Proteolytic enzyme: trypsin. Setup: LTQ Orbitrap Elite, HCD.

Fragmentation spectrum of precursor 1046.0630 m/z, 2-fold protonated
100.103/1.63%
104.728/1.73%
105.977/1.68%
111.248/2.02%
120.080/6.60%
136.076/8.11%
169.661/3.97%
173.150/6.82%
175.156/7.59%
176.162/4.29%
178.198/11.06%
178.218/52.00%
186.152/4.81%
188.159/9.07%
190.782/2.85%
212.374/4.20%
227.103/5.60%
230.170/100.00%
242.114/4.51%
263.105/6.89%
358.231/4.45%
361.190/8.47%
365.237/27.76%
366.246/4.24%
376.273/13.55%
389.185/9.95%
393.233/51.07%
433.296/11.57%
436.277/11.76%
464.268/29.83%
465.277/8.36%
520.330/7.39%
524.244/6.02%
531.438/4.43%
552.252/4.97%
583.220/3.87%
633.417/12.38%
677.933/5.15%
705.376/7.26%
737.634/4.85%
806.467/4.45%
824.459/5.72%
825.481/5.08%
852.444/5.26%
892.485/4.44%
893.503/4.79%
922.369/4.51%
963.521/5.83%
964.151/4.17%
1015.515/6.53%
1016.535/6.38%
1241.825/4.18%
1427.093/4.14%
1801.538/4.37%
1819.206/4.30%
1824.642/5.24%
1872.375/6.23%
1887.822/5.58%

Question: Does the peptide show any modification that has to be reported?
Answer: Yes, report a TMT 6/10/11-plex tag on the N-terminus and a TMT 6/10/11-plex tag on K16.

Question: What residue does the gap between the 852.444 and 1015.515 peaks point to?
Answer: Delta = 163.071; match: tyrosine (Y) (residue mass 163.063).

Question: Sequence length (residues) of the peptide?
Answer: 16 amino acid residues.

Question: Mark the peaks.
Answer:
mz,ion
120.080,F immonium
136.076,Y immonium
230.170,whole tag
242.114,internal PSG
365.237,a1+
376.273,y1+
393.233,b1+
433.296,y2+
436.277,a2+
464.268,b2+
520.330,y3+
633.417,y4+
705.376,b5+
852.444,b6+
892.485,y7+
963.521,y8+
1015.515,b7+

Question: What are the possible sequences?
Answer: [TMT6plex]-YAPSGFYIASGDISGK[TMT6plex] - 99%